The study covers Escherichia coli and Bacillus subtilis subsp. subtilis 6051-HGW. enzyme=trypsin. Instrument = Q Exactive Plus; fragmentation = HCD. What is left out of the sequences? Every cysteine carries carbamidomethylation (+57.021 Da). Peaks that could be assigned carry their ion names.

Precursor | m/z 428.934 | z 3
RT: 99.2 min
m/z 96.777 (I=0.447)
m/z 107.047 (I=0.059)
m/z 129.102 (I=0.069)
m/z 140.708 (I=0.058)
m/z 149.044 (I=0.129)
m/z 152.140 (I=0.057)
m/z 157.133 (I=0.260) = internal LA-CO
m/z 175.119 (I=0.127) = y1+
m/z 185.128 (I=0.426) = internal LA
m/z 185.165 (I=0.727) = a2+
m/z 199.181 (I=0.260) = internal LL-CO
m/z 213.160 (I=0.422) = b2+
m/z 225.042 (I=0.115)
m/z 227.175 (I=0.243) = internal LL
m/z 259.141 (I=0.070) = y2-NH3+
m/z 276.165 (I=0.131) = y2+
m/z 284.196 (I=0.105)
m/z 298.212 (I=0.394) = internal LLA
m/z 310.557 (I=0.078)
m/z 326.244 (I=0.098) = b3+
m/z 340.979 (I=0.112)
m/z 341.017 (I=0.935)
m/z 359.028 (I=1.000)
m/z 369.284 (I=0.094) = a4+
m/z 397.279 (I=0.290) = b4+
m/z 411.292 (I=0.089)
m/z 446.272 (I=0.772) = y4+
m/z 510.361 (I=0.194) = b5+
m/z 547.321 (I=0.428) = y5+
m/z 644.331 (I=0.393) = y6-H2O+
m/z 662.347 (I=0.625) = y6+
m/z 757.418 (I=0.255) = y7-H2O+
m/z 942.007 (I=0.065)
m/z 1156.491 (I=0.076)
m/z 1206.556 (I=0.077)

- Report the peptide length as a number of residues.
  12 residues.

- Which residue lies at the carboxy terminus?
  R = arginine.

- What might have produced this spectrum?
  VLLALIDTGLTR
Probability: 99%

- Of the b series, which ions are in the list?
  b2, b3, b4 and b5.

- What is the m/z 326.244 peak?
  mz=326.244; ion=b3+; description=the first 3 residues (VLL), charge 1+

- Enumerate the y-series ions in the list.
  y1, y2, y4, y5 and y6.